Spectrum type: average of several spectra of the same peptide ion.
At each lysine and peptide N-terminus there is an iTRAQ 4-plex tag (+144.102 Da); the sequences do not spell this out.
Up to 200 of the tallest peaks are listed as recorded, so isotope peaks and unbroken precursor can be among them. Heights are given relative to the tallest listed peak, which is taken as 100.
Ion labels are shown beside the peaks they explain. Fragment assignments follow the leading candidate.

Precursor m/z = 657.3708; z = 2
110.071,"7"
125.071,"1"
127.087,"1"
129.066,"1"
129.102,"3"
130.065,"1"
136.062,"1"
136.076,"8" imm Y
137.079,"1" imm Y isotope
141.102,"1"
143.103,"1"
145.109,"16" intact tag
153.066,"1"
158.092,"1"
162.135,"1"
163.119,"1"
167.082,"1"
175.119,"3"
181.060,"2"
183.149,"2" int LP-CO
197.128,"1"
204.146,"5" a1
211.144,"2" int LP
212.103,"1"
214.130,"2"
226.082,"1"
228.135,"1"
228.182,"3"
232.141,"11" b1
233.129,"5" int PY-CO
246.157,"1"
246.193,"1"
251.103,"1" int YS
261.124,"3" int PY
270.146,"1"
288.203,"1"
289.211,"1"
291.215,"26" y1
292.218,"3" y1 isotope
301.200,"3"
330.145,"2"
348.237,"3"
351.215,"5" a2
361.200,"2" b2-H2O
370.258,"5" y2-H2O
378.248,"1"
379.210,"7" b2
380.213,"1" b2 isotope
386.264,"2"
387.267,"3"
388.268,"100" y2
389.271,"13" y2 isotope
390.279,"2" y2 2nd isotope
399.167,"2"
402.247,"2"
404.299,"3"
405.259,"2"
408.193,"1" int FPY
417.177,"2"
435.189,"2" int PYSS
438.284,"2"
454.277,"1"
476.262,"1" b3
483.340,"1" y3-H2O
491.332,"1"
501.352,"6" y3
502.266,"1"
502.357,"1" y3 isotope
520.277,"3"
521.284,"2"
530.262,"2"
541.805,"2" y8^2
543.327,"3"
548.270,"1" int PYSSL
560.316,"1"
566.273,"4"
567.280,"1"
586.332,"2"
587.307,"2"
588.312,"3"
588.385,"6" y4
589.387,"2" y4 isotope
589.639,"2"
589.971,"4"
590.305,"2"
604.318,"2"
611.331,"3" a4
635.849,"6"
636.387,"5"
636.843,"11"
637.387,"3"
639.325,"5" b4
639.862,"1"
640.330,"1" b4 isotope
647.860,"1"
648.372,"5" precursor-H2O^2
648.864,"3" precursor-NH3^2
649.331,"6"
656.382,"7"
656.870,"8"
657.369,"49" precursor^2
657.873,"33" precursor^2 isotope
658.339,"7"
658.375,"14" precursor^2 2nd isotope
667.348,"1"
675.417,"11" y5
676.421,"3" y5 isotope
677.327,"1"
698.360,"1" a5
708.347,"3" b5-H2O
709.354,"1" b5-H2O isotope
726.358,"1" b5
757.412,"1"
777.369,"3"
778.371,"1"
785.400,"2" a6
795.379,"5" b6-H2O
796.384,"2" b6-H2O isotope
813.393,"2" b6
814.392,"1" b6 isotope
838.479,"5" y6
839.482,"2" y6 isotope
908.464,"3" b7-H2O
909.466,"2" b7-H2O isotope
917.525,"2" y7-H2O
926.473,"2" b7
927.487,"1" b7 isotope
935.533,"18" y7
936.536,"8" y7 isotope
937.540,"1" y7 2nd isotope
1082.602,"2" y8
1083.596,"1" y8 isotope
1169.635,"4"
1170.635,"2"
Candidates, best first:
1. SFPYSSLPK (confidence 0.99)
Mods: only the fixed ones
Formula: C57[13C]6H96N12[15N]2O16
Monoisotopic mass: 1312.7271 Da
Backbone bonds with an ion: 8 of 8
Residues the ladder does not order: none

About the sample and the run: Material from Plasmodium falciparum was analysed. Note that fragmentation was by HCD.